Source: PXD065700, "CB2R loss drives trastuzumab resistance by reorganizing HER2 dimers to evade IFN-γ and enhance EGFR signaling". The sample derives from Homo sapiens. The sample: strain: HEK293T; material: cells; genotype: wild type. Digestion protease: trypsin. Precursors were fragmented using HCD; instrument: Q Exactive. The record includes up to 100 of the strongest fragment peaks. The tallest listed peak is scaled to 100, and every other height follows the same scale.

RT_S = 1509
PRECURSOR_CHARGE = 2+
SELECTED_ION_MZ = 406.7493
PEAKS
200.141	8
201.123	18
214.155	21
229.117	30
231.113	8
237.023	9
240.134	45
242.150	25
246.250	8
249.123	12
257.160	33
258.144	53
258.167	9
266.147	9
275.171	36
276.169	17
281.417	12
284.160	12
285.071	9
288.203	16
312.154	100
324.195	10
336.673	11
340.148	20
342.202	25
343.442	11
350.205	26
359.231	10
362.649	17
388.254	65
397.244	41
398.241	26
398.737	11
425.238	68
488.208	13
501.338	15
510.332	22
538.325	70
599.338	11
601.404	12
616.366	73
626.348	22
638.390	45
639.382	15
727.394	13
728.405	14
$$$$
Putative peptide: (+42.01)-APTLLQK
Reliability: moderate
Annotated peaks:
* 275.171 = y2
* 388.254 = y3
* 501.338 = y4
* 312.154 = b3
* 425.238 = b4
* 538.325 = b5
* 257.160 = y2-H2O
* 258.144 = y2-NH3
* 284.160 = a3
* 397.244 = a4